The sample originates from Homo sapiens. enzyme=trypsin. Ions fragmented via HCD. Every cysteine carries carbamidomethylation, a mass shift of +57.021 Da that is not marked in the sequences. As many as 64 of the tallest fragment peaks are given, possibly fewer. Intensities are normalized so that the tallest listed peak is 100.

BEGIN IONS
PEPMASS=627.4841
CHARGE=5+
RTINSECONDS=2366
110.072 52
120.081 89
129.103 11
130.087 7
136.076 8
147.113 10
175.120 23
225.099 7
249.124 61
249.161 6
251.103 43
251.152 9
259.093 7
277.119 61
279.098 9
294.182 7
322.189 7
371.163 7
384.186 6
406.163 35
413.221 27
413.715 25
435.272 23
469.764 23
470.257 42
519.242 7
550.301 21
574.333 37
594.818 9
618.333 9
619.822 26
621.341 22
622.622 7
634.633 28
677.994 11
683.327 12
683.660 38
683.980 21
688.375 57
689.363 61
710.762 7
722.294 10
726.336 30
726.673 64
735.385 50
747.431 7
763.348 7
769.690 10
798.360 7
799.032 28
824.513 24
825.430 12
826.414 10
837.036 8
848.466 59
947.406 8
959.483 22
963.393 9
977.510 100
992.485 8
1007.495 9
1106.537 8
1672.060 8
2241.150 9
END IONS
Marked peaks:
Imm-F	120.081
y19+++ M+1	726.673
y6	688.375
Imm-H	110.072
y5	574.333
b8-NH3++	406.163
y19+++	726.336
y7++	413.221
y12++	619.822
y8++	469.764
y1	175.120
y18+++	683.327
y7	825.430
y21+++	798.360
b7++	371.163
Call: KSHSAN[Deamidated]DSEEFFREDDGGADLHNATNLR
ID confidence: 85%
PTMs: deamidation on N6
Elemental formula: C129H193N41O51
Monoisotopic mass: 3132.3769 Da
Share of listed intensity explained: 34%
Species: Homo sapiens
Measured neutral mass: 3132.384 Da
Order not shown by the fragments: K1-D7, S8-E9, F11-D16, G17-D20, A24-L27